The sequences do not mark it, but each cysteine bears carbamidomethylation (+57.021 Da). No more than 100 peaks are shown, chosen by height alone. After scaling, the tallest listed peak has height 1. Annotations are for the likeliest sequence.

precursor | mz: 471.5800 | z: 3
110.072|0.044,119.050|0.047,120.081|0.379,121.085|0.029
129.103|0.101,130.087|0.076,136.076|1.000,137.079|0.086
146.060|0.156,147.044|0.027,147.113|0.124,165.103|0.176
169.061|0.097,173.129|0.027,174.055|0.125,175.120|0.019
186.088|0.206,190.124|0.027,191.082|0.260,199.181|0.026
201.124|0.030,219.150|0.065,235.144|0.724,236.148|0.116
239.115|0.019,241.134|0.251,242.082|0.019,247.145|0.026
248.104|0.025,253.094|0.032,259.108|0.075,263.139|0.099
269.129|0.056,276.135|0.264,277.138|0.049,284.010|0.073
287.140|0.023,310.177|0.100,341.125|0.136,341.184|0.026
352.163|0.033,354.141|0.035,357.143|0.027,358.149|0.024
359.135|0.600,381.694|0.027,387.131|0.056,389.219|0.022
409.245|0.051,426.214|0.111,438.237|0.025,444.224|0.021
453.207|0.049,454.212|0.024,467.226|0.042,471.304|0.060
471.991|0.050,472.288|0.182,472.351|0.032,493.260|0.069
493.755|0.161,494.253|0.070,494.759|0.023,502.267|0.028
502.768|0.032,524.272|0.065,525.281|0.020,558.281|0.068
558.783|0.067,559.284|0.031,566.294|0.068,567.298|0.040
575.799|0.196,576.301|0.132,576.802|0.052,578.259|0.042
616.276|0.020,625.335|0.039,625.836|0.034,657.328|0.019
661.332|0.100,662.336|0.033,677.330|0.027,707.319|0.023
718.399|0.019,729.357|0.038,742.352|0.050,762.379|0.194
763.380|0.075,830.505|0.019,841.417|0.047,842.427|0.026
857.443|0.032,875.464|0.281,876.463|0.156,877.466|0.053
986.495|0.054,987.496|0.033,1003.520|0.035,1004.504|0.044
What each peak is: 136.076 -> immonium Y | 235.144 -> a2 | 120.081 -> immonium F | 875.464 -> y7 | 276.135 -> internal-FQ | 575.799 -> y9++ | 762.379 -> y6 | 493.755 -> y8-NH3++ | 876.463 -> y7 iso1 | 576.301 -> y9++ iso1 | 147.113 -> y1 | 236.148 -> a2 iso1 | 129.103 -> y1-H2O | 310.177 -> y2 | 661.332 -> y5 | 263.139 -> b2 | 137.079 -> immonium Y iso1 | 130.087 -> y1-NH3 | 763.380 -> y6 iso1 | 494.253 -> y8-NH3++ iso1 | 493.260 -> y8-H2O++ | 219.150 -> internal-VF-CO | 524.272 -> y4 | 986.495 -> y8-NH3 | 877.466 -> y7 iso2 | 576.802 -> y9++ iso2 | 409.245 -> y3 | 277.138 -> internal-FQ iso1 | 453.207 -> internal-THDV | 110.072 -> immonium H | 467.226 -> internal-LTHD | 625.335 -> y10++ | 1003.520 -> y8 | 354.141 -> internal-THD | 625.836 -> y10++ iso1 | 662.336 -> y5 iso1 | 352.163 -> internal-HDV | 987.496 -> y8-NH3 iso1 | 253.094 -> internal-HD | 502.768 -> y8++ iso1 | 121.085 -> immonium F iso1 | 502.267 -> y8++ | 381.694 -> y6++ | 247.145 -> internal-VF | 438.237 -> y7++ | 454.212 -> internal-THDV iso1 | 494.759 -> y8-NH3++ iso2 | 389.219 -> internal-FQL | 239.115 -> internal-TH
Shortlist:
#1 YVFQLTHDVYK 0.99
Chemical formula: C68H97N15O18
Matched intensity: 60%
Backbone bonds with an ion: 10 of 10
Measured neutral mass: 1411.718 Da

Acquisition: The sample comes from Homo sapiens. The digesting enzyme was trypsin. Tandem mass spectra were obtained by HCD.